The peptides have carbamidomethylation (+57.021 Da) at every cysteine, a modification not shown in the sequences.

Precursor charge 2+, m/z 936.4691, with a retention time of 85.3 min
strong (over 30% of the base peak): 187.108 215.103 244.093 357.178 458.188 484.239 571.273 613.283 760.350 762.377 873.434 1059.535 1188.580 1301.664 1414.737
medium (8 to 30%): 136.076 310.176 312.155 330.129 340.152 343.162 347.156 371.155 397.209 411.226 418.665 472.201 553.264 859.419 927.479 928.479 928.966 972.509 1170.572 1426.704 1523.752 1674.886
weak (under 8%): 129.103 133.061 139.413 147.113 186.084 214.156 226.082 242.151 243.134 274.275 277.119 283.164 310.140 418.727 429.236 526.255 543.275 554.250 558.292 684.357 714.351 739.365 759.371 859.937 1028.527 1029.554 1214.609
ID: DVDQLLESVIFESSYK
P(correct): 0.99
Formula: C84H130N18O30
Precursor error: +1.9 ppm
Share of listed intensity explained: 76%
Protein: mannose-6-phosphate isomerase (Mpi, Q9VH77)
Protein positions: 269-284
Organism: Drosophila melanogaster
Order not fixed by the main ion series: D1-V2
Labelled peaks:
- y1-H2O, 129.103
- imm Y, 136.076
- y1, 147.113
- a2, 187.108
- internal QL-CO, 214.156
- b2, 215.103
- internal QL, 242.151
- internal LE, 243.134
- internal DQ, 244.093
- internal FE, 277.119
- y2, 310.176
- b3, 330.129
- internal VDQ, 343.162
- internal DQL, 357.178
- y3, 397.209
- internal LESV, 429.236
- b4, 458.188
- y4, 484.239
- a5, 543.275
- b5-H2O, 553.264
- b5-NH3, 554.250
- b5, 571.273
- y5, 613.283
- b6, 684.357
- y6, 760.350
- y7, 873.434
- y8, 972.509
- y9, 1059.535
- y10-H2O, 1170.572
- y10, 1188.580
- y11, 1301.664
- y12, 1414.737

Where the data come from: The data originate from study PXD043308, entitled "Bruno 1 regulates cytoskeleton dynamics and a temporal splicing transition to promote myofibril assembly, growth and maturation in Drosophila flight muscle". Source species: Drosophila melanogaster. Experimental condition: material: flight muscle. Digestion: trypsin. Spectra were recorded on Q Exactive HF using HCD fragmentation.